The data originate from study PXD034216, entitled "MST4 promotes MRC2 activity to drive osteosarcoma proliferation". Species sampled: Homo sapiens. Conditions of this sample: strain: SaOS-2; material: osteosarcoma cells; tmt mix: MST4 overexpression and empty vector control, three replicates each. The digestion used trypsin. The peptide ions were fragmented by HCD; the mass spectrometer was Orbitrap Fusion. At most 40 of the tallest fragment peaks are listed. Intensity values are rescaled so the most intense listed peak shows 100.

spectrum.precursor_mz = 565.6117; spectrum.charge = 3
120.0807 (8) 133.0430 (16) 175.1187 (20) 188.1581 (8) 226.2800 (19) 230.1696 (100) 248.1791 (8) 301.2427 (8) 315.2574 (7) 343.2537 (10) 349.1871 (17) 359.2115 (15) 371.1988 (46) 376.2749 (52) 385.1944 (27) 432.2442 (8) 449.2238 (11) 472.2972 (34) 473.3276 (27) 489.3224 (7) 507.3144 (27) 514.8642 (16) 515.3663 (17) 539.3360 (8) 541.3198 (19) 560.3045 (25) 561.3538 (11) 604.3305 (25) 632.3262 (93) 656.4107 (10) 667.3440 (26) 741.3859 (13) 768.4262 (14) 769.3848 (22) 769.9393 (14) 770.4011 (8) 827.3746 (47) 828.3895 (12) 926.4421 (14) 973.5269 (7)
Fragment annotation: y1 +K[TMT6plex] 376.2749, y2 +M 507.3144, y3 +C[Carbamidomethyl] 667.3440, y4 +C[Carbamidomethyl] 827.3746, y5 +V 926.4421, b1 +[TMT6plex]-E 359.2115, b2 +L 472.2972, b3 +C[Carbamidomethyl] 632.3262, b4 +H 769.3848, b4^2+ 385.1944, a3 604.3305, a4 741.3859, imm C(cam) 133.0430, cleaved tag 230.1696
Rank 1: [TMT6plex]-ELC[Carbamidomethyl]HVC[Carbamidomethyl]C[Carbamidomethyl]MK[TMT6plex]
Estimated probability: 0.99
Close rivals: n/a
Formula: C64[13C]8H121N17[15N]2O19S4; Calculated mass: 1693.8178 Da; Explained intensity: 58%; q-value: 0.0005; Source protein: Disintegrin and metalloproteinase domain-containing protein 10 (ADAM10, O14672)